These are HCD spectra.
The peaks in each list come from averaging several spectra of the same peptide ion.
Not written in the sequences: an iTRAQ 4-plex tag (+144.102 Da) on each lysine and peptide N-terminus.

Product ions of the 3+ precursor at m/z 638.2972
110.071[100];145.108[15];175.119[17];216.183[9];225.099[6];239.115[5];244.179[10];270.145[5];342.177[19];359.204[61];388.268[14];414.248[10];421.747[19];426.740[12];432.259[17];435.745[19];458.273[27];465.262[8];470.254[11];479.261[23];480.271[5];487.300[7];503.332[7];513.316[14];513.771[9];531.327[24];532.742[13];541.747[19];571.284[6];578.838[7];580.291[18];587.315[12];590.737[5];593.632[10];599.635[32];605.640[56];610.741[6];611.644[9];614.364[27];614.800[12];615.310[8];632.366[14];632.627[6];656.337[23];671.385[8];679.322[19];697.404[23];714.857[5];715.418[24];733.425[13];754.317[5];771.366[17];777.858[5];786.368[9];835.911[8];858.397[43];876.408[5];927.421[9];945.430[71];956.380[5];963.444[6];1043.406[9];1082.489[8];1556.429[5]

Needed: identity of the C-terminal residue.
Arginine (R)

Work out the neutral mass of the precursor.
It is 1911.870 Da, since (m/z − 1.00728) × 3 gives that value.

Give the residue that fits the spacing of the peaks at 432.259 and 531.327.
A difference of 99.068 is observed; it matches valine (V), residue mass 99.068.

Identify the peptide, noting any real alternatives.
VSTVTTHSSDS[+79.9663]EVPSR
Assignment confidence: 99%

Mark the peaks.
110.071 = H immonium, 945.430 = y9-H3PO4, 359.204 = y3, 605.640 = prec-H3PO4^3, 858.397 = y8-H3PO4, 458.273 = y4, 614.364 = b5-H2O, 715.418 = b6-H2O, 531.327 = b4, 479.261 = b8^2, 656.337 = y6-H3PO4, 435.745 = b7^2, 342.177 = y3-NH3, 541.747 = y10-H3PO4^2, 679.322 = b12-H3PO4^2, 580.291 = b10^2, 771.366 = y7-H3PO4, 432.259 = b3, 175.119 = y1, 145.108 = tag ion, 513.316 = b4-H2O, 733.425 = b6, 587.315 = y5, 426.740 = b7-H2O^2, 614.800 = b11-H3PO4^2, 470.254 = b8-H2O^2, 414.248 = b3-H2O, 244.179 = b1, 216.183 = a1, 786.368 = y15-H3PO4^2, 1043.406 = y9, 513.771 = b9-H2O^2, 615.310 = b11-H3PO4^2+i, 1082.489 = y10-H3PO4, 503.332 = a4, 571.284 = b10-H2O^2, 632.627 = prec-NH3^3, 225.099 = int HS, 239.115 = int TH, 956.380 = y8, 754.317 = y6, 590.737 = y10^2

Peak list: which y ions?
y1, y3, y4, y5, y6, y8, y9 and y10.

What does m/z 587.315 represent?
m/z 587.315 is y5: the last 5 residues (EVPSR), charge 1+.

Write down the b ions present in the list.
b1, b3, b4, b6, b7, b8 and b10.